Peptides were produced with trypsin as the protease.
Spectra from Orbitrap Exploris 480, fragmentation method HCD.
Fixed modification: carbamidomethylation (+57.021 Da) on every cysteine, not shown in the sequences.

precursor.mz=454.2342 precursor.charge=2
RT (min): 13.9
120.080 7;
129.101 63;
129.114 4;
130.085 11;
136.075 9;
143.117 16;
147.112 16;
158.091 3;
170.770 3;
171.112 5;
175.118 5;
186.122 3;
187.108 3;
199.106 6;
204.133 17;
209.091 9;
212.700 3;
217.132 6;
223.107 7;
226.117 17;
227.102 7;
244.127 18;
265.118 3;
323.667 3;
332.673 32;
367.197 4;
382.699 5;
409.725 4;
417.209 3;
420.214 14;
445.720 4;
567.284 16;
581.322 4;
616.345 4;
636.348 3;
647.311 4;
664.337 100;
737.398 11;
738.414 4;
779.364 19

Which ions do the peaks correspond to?
y1+ (175.118), y4+ (420.214), y5+ (567.284), y6+ (664.337), y6++ (332.673), y7+ (779.364), b2+ (244.127), y1-NH3+ (158.091), y6-NH3+ (647.311), y6-H2O++ (323.667), b2-H2O+ (226.117), b2-NH3+ (227.102), precursor-NH3++ (445.720), immonium F (120.080), immonium R (129.114)

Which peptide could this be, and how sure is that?
KDPFSTGR
Match confidence: secure

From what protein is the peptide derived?
Vacuolar protein sorting-associated protein 11 homolog (vps-11, Q09600), residues 896 to 903.